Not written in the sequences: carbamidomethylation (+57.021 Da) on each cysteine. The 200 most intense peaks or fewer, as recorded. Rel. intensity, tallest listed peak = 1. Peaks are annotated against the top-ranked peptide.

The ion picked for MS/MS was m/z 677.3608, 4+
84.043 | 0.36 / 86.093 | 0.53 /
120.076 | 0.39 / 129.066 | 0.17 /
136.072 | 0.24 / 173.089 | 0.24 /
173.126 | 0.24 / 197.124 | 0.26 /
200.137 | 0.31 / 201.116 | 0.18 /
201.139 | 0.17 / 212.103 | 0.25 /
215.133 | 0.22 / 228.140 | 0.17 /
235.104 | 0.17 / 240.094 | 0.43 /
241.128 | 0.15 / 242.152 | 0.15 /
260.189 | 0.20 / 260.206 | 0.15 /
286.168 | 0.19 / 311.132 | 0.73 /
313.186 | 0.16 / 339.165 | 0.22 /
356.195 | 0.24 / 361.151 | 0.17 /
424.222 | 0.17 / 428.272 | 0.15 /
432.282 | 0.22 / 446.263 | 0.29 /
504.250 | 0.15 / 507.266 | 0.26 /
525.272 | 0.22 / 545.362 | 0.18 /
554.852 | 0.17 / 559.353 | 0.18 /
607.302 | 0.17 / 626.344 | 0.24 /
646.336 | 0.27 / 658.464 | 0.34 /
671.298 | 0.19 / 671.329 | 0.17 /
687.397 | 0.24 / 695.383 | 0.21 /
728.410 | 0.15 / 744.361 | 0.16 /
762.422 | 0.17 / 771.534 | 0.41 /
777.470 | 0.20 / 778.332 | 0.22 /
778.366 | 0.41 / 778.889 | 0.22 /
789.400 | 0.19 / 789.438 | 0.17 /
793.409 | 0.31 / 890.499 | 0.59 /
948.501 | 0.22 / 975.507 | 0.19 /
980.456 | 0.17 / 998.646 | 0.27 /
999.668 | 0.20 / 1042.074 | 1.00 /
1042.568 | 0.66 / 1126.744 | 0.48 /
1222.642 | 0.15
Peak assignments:
- 84.043: a1
- 212.103: a2
- 240.094: b2
- 311.132: b3
- 313.186: QAL internal
- 424.222: b4
- 446.263: y4
- 507.266: b5-H2O
- 525.272: b5
- 559.353: y5
- 607.302: b6-NH3
- 687.397: y6
- 890.499: y15²⁺
Candidates:
#1 (-17.03)-QQALTVSTDPEHRFELALQLGELK 0.90
Mods: cyclisation to pyroglutamate on the N-terminus
Molecular formula: C120H192N32O39
Bonds covered: 8 of 23
Protein match: Coatomer subunit beta' (COPB2, P35606)
Observed mass: 2705.414 Da
Order not fixed by the main ion series: Q1-Q2, V6-D9, P10-L18, G21-K24

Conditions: Sample organism: Homo sapiens. The digest was prepared with trypsin. MS used: TripleTOF 5600.